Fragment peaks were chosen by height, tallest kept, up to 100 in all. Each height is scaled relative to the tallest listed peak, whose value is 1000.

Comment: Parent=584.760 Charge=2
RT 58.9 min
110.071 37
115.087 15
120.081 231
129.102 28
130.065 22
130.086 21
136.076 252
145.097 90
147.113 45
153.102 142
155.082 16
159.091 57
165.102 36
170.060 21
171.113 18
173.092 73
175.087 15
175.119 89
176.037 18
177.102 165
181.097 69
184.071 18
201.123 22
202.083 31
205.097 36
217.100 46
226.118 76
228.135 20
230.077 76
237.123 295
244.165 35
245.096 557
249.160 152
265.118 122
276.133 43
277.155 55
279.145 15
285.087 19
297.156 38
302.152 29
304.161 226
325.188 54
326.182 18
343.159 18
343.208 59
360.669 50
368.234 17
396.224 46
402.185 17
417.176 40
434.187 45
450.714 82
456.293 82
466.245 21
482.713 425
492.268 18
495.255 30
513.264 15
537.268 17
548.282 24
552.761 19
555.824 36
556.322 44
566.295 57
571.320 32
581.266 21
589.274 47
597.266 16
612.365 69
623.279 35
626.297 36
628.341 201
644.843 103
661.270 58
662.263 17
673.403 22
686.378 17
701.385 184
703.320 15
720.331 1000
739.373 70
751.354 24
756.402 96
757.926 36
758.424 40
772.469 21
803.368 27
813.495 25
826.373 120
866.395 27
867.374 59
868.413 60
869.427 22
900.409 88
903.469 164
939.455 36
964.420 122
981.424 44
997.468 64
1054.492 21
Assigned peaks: y_1 at 175.119, y_2 at 304.161, y_5 at 623.279, y_6 at 720.331, y_6 2+ at 360.669, y_7 at 867.374, y_7 2+ at 434.187, y_8 at 964.420, y_8 2+ at 482.713, b_2 at 205.097, b_3 at 302.152, y_7-CH4SO at 803.368, y_7-CH4SO 2+ at 402.185, y_8-CH4SO 2+ at 450.714, a_2 at 177.102, p-CH4SO 2+ at 552.761, int. PGFD at 417.176, int. PM[+15.9949]PGFD at 661.270, imm F at 120.081
Peptide: GFPM[+15.9949]PGFDER (near certain)
PTMs: oxidation on M4; Molecular formula: C52H73N13O16S; Intensity explained: 36%; Protein's organism: Rattus norvegicus; Order not shown by the fragments: G1-F2, G6-D8

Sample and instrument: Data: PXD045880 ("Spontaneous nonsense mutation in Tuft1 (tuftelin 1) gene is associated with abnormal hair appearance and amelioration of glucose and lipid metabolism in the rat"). Organism(s): Rattus norvegicus. The sample: strain: BXH6 recombinant inbred; material: liver; genotype: Tuft1 nonsense mutant. Enzymatic digestion was performed using trypsin. Data were collected with HCD fragmentation on Orbitrap Exploris 480.